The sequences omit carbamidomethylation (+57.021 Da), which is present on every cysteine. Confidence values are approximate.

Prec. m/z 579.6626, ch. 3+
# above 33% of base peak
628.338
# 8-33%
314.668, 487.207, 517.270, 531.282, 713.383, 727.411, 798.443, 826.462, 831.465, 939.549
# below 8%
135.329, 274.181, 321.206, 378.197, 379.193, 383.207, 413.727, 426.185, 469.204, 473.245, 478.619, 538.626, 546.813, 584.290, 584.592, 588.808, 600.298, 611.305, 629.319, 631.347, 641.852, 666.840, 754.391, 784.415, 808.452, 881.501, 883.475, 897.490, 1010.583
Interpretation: LIKENDIIAVPGAEVR 90%
Explained intensity: 67%; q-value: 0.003; Measured neutral mass: 1735.966 Da
Assignments: y_2 = 274.181 | y_5 = 531.282 | y_6 = 628.338 | y_6(2+) = 314.668 | y_7 = 727.411 | y_8 = 798.443 | b_6 = 713.383 | b_7 = 826.462 | b_7(2+) = 413.727 | b_8 = 939.549 | b_9 = 1010.583 | y_6-NH3 = 611.305 | b_7-H2O = 808.452 | b_10-NH3(2+) = 546.813

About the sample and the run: Protease for the digest: trypsin.